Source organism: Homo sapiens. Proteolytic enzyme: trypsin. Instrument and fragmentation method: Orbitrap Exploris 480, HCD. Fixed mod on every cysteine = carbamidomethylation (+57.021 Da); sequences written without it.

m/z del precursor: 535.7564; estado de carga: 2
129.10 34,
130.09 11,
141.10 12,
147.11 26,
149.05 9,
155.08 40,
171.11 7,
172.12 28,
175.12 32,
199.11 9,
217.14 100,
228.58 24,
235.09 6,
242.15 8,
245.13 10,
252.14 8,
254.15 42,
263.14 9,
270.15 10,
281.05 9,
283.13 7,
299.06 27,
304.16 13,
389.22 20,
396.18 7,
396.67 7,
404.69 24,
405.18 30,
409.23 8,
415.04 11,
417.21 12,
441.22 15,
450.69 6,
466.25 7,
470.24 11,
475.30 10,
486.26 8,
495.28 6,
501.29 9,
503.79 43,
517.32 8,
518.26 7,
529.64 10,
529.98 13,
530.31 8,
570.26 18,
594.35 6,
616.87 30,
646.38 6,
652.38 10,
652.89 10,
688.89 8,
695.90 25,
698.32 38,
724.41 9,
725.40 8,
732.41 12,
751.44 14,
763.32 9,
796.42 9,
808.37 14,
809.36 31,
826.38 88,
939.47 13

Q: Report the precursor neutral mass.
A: 1069.498 Da, the result of (m/z minus 1.00728) times 2.

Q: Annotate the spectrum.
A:
y1 175.12
y2 304.16
y3 441.22
y4 570.26
y5 698.32
y6 826.38
y7 939.47
y7(2+) 470.24
b2 245.13
y6-18 808.37
y6-17 809.36
y6-18(2+) 404.69
y6-17(2+) 405.18
a2 217.14

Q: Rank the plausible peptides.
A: MIQQEHER (near certain, 99%)

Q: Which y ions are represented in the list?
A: y1, y2, y3, y4, y5, y6 and y7.